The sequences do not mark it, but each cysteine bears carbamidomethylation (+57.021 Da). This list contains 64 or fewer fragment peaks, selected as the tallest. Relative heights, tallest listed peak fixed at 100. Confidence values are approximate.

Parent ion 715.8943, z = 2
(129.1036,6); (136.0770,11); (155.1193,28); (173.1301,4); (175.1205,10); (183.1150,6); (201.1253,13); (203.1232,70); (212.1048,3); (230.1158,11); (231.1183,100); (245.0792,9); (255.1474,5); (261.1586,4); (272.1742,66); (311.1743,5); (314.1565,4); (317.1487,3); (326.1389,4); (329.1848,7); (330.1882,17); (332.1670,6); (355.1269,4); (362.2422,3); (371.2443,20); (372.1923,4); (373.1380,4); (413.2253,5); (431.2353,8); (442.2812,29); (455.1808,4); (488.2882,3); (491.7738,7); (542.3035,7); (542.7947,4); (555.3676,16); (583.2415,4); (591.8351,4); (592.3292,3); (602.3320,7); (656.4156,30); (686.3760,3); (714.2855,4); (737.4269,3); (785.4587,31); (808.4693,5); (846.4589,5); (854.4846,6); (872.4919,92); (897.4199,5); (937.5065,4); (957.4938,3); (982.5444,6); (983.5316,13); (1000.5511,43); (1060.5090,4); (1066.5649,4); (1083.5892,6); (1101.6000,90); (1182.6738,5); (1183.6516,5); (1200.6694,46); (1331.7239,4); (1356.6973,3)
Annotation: internal VT-28 at 173.1301, y1 at 175.1205, internal VT-18 at 183.1150, internal VT at 201.1253, a2 at 203.1232, internal TQ-18 at 212.1048, internal TQ at 230.1158, b2 at 231.1183, y2-17 at 255.1474, y2 at 272.1742, internal VTQ-18 at 311.1743, internal MVT-18 at 314.1565, internal TQS at 317.1487, internal VTQ at 329.1848, b3 at 330.1882, internal MVT at 332.1670, y3 at 371.2443, b4-18 at 413.2253, b4 at 431.2353, y4 at 442.2812, y9-18(2+) at 491.7738, y10-18(2+) at 542.3035, y10-17(2+) at 542.7947, y5 at 555.3676, y11-18(2+) at 591.8351, y11-17(2+) at 592.3292, y6 at 656.4156, y7 at 785.4587, y8-18 at 854.4846, y8 at 872.4919, y9-18 at 982.5444, y9-17 at 983.5316, y9 at 1000.5511, y10-18 at 1083.5892, y10 at 1101.6000, y11-17 at 1183.6516, y11 at 1200.6694
First choice: VMVTQSETLAVPR (0.99)
Modified residues: none; Formula: C61H107N17O20S; Intensity explained: 84%; Bond coverage: 11 of 12; Protein's organism: Homo sapiens; Neutral mass: 1429.774 Da; Residues the ladder does not order: V1-M2

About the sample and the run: The sample was taken from Homo sapiens. The peptides come from proteins digested with trypsin. Frag. method: HCD.